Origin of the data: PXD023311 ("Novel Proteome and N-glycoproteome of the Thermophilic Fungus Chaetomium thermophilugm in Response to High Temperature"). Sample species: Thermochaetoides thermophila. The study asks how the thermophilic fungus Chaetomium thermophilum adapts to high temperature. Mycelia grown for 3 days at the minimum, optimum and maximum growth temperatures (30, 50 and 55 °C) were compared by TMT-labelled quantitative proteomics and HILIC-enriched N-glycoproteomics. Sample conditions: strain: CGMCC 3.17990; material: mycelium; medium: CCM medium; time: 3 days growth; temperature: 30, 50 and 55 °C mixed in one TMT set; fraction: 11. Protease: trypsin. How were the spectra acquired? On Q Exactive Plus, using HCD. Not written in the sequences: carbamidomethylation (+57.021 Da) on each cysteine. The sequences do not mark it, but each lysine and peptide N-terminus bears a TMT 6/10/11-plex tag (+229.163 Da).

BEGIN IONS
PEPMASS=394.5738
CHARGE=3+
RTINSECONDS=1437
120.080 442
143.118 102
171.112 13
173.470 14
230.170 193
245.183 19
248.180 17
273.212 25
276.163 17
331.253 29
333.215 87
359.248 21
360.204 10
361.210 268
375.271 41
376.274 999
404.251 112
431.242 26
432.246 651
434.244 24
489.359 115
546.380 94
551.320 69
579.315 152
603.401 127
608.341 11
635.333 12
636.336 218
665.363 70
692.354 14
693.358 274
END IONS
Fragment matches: 376.274 y1, 432.246 b2, 120.080 Imm-F, 693.358 b5, 361.210 b1, 636.336 b4, 230.170 cleaved tag, 579.315 b3, 603.401 y4, 489.359 y2, 404.251 a2, 143.118 GL-CO internal, 546.380 y3, 333.215 a1, 665.363 a5, 551.320 a3, 359.248 y1-NH3, 245.183 y2++, 171.112 GL internal, 608.341 a4
Peptide call: MAFGGLK, 99%
Modifications: only the fixed ones | Molecular formula: C49[13C]8H94N10[15N]2O12S | Theoretical neutral mass: 1180.7044 Da | Precursor mass error: -4.1 ppm | Bonds covered: 6 of 6 | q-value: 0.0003 | Source protein: Cytochrome c (CTHT_0002850, G0RZG2) | Position in protein: 85-91 | Protein's organism: Chaetomium thermophilum | Observed mass: 1180.700 Da